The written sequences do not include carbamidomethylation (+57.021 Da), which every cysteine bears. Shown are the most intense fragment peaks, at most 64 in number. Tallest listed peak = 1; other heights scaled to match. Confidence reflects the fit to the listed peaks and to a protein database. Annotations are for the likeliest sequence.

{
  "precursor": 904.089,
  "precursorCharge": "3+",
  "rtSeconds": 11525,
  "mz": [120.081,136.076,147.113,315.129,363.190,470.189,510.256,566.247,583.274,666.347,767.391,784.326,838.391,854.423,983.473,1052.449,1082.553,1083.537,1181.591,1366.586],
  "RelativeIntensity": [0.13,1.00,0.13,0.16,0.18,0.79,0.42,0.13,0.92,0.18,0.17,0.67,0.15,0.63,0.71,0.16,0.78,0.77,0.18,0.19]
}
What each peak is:
mz,ion
120.081,Imm-F
136.076,Imm-Y
147.113,y1+
315.129,internal-AGAD
363.190,y3+
510.256,y4+
666.347,y6+
767.391,y7+
854.423,y8+
983.473,y9+
1052.449,b9+
1082.553,y10+
1181.591,y11+
1366.586,b13+
Likeliest peptide: NPEDIPWAEAGADYVVESTGVFTDK (90%)
PTMs: none
Chemical formula: C121H176N28O43
Matched intensity: 59%
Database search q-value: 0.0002
Neutral mass: 2709.245 Da

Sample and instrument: Digested with trypsin. The spectra were recorded on Q Exactive.